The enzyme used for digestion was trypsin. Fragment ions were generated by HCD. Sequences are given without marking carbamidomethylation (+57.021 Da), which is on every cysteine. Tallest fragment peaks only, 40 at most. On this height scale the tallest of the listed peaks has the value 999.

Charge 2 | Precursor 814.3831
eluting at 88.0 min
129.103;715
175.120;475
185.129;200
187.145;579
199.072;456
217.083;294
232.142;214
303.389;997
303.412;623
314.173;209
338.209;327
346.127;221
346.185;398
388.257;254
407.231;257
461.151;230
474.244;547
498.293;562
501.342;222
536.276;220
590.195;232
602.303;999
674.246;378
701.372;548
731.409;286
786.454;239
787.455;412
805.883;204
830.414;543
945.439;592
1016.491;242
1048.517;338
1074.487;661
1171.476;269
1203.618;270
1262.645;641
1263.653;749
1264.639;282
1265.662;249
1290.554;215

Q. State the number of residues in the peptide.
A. 14 amino acid residues.

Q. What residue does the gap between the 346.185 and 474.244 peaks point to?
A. That is a gap of 128.059, so it matches glutamine (Q) (residue mass 128.059).

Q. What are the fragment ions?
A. 175.12 (y1), 232.14 (y2), 338.21 (b3), 346.13 (internal SEE), 346.19 (y3), 407.23 (b4-H2O), 461.15 (internal SEED), 474.24 (y4), 536.28 (b5-H2O), 602.30 (y5), 701.37 (y6), 830.41 (y7), 945.44 (y8), 1074.49 (y9), 1290.55 (y11)

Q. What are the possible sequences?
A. [Gln->pyro-Glu]-QILSEEDEVQQNGR - secure, 99%

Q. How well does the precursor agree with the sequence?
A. The calculated m/z is 814.3815, so the error is +1.9 ppm.